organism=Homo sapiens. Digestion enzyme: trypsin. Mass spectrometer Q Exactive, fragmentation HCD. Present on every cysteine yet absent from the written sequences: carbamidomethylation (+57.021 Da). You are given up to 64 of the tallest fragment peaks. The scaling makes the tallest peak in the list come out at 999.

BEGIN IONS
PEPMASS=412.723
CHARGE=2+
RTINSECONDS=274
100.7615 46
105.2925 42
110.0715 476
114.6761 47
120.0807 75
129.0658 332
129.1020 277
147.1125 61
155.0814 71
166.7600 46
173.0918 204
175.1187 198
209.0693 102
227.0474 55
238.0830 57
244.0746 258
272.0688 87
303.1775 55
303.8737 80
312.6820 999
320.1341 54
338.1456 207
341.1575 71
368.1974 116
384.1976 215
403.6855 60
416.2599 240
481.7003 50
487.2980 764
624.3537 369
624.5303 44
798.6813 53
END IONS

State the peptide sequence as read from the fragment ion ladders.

The precursor appears at m/z 412.723 with charge 2+; its neutral mass is 823.431 Da.

The y series is read from the C-terminus and starts from water plus a proton (19.018):
y1 175.1187: +156.1009 = R
y2 303.1775: +128.0588 = Q
y3 416.2599: +113.0824 = L/I
y4 487.2980: +71.0381 = A
y5 624.3537: +137.0557 = H
From the last y ion to the whole peptide (MH+): 200.09 = possibly A + E (order not shown)

Together the steps give <200.09>HALQR, with each open stretch written as its mass. L stands for leucine or isoleucine, which have the same mass.

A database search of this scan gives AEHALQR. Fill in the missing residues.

200.09 Da is AE, whose residues add up to 200.080.
The peptide's calculated mass is 823.430 Da.

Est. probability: 99%
Peak identities: 110.0715 [imm H] | 173.0918 [a(2)+] | 175.1187 [y(1)+] | 303.1775 [y(2)+] | 312.6820 [y(5)++] | 320.1341 [b(3)-H2O+] | 338.1456 [b(3)+] | 368.1974 [y(6)-H2O++] | 416.2599 [y(3)+] | 487.2980 [y(4)+] | 624.3537 [y(5)+]